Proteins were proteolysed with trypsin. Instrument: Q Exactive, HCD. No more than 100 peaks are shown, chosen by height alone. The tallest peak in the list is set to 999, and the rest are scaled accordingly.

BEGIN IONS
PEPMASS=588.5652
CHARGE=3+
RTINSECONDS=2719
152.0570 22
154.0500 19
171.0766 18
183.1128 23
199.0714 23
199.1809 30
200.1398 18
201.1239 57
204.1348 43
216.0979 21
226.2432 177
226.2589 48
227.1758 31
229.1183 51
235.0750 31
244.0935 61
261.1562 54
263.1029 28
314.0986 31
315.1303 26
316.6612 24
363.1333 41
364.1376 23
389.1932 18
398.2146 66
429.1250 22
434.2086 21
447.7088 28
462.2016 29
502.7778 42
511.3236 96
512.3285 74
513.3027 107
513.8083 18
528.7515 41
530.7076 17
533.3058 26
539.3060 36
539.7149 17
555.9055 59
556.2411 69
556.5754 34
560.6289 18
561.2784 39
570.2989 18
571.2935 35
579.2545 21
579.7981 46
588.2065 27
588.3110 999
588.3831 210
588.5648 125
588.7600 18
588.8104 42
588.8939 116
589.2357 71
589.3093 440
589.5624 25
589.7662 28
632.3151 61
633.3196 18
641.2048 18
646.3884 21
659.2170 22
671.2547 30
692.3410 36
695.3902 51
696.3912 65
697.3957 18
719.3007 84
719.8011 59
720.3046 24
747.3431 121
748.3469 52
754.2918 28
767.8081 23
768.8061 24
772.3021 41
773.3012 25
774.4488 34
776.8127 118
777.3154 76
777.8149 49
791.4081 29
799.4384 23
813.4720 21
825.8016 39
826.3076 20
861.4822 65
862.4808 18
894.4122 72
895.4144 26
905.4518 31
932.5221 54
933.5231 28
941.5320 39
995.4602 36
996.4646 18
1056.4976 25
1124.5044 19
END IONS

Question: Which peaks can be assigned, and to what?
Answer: [(261.1562, "y2"), (398.2146, "y3"), (561.2784, "y4"), (632.3151, "y5"), (316.6612, "y5 2+"), (747.3431, "y6"), (894.4122, "y7"), (447.7088, "y7 2+"), (995.4602, "y8"), (1124.5044, "y9"), (825.8016, "y13 2+"), (229.1183, "b2"), (719.3007, "y12-H3PO4 2+"), (776.8127, "y13-H3PO4 2+"), (671.2547, "b6-H3PO4"), (772.3021, "b7-H3PO4"), (201.1239, "a2"), (555.9055, "parent-H3PO4 3+"), (588.5648, "parent 3+"), (556.2411, "parent-H3PO4 3+ isotope"), (556.5754, "parent-H3PO4 3+ 2nd isotope"), (588.8939, "parent 3+ isotope"), (633.3196, "y5 isotope"), (719.8011, "y12-H3PO4 2+ isotope"), (720.3046, "y12-H3PO4 2+ 2nd isotope"), (748.3469, "y6 isotope"), (773.3012, "b7-H3PO4 isotope"), (777.3154, "y13-H3PO4 2+ isotope"), (777.8149, "y13-H3PO4 2+ 2nd isotope"), (826.3076, "y13 2+ isotope"), (895.4144, "y7 isotope"), (996.4646, "y8 isotope")]

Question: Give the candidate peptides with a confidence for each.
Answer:
- LDT(+79.97)DDETFDAYHNK, 0.99

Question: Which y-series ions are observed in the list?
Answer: y2, y3, y4, y5, y6, y7, y8, y9 and y13.

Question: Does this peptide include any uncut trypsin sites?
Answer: No, none.